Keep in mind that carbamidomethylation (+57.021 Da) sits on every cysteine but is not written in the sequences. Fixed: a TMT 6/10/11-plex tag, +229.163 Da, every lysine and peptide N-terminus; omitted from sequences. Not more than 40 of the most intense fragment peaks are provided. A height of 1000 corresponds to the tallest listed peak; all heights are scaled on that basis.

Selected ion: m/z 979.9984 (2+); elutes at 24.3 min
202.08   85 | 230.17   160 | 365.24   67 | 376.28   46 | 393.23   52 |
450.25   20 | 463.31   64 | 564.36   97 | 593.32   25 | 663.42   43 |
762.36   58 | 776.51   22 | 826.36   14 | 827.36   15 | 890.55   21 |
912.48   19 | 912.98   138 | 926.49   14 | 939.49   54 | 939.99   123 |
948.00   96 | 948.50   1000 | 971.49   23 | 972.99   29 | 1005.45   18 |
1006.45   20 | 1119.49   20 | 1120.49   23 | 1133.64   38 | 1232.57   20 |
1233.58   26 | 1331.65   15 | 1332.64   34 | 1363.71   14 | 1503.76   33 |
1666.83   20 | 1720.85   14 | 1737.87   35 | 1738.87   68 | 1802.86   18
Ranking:
1. YGM(ox)NDNENLVTSK | 0.99
PTMs: oxidation on M3
Chemical formula: C77[13C]8H137N19[15N]2O29S
Calculated monoisotopic mass: 1957.9821 Da
Error: +0.1 ppm
Explained intensity: 36%
Precursor neutral mass: 1957.982 Da
Order not fixed by the main ion series: M3-D5, N6-E7
Fragment matches: y1 376.28; y2 463.31; y3 564.36; y4 663.42; y5 776.51; y6 890.55; y8 1133.64; b1 393.23; b2 450.25; b5 826.36; b5-CH4SO 762.36; b7-CH4SO 1005.45; b8-CH4SO 1119.49; b9-CH4SO 1232.57; b10-CH4SO 1331.65; a1 365.24; precursor-CH4SO^2 948.00; precursor-NH3^2 971.49; whole tag 230.17; b7-CH4SO 13C 1006.45; b8-CH4SO 13C 1120.49; b9-CH4SO 13C 1233.58

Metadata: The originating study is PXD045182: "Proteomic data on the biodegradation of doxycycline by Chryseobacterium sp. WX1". Sample from Chryseobacterium sp. P567. Digested with trypsin. For these measurements the instrument was Orbitrap Exploris 480 and fragmentation was done by HCD.